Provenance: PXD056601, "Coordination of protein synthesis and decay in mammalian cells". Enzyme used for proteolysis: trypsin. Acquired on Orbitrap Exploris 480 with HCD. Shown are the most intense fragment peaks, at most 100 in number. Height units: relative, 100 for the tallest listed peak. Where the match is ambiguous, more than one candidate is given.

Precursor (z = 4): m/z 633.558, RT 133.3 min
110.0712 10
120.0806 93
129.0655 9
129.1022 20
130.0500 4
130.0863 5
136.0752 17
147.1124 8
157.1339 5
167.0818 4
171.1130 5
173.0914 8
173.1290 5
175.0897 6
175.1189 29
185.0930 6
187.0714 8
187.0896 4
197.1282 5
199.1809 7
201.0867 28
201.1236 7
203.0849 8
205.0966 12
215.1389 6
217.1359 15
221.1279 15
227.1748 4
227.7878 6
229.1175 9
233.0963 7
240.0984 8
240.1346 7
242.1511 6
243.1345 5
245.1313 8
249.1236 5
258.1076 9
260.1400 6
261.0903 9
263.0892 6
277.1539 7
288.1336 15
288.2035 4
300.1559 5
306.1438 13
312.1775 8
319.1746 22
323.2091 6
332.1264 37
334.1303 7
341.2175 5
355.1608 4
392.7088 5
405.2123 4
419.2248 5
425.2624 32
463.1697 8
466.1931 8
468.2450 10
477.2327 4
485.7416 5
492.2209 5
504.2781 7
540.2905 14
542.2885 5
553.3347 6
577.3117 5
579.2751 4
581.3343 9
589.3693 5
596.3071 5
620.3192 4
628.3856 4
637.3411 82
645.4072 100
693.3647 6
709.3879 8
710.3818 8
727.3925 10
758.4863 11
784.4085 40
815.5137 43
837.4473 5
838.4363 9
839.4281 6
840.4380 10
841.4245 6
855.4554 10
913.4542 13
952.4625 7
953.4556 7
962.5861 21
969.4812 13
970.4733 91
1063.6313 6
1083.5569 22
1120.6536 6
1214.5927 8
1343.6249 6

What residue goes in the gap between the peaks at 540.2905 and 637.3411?
Spacing 97.0506 -> proline (P), residue mass 97.0528.

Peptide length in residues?
Number of residues: 21.

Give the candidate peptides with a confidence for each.
#1 QKDLLEQMMAEMIGEFPDLHR (99%)

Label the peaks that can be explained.
m/z 175.1189: y1
m/z 312.1775: y2
m/z 425.2624: y3
m/z 540.2905: y4
m/z 637.3411: y5
m/z 319.1746: y5++
m/z 784.4085: y6
m/z 392.7088: y6++
m/z 913.4542: y7
m/z 970.4733: y8
m/z 485.7416: y8++
m/z 1083.5569: y9
m/z 1214.5927: y10
m/z 727.3925: b6
m/z 855.4554: b7
m/z 620.3192: y5-NH3
m/z 952.4625: y8-H2O
m/z 953.4556: y8-NH3
m/z 240.1346: b2-NH3
m/z 120.0806: b2-H2O++
m/z 355.1608: b3-NH3
m/z 468.2450: b4-NH3
m/z 581.3343: b5-NH3
m/z 709.3879: b6-H2O
m/z 837.4473: b7-H2O
m/z 838.4363: b7-NH3
m/z 419.2248: b7-H2O++
m/z 171.1130: int(IG)
m/z 173.0914: int(AE-CO)
m/z 175.0897: int(MA-CO)
m/z 187.0714: int(GE)
m/z 199.1809: int(LL-CO)
m/z 201.0867: int(AE)
m/z 201.1236: int(DL-CO)
m/z 203.0849: int(MA)
m/z 215.1389: int(LE-CO)
m/z 217.1359: int(MI-CO)
m/z 227.1748: int(LL)
m/z 229.1175: int(DL)
m/z 233.0963: int(EM-CO)
m/z 240.0984: int(EQ-H2O)
m/z 243.1345: int(LE)
m/z 245.1313: int(MI)
m/z 258.1076: int(EQ)
m/z 261.0903: int(EM)
m/z 263.0892: int(MM)
m/z 300.1559: int(IGE)
m/z 332.1264: int(MAE)
m/z 463.1697: int(MMAE)
m/z 110.0712: immonium H
Apparently also in the isolation window: FTDLIQLVEFYQLNR (3+, m/z 633.67): b2 249.1236, b4 477.2327, y5 693.3647, y6 840.4380, y7 969.4812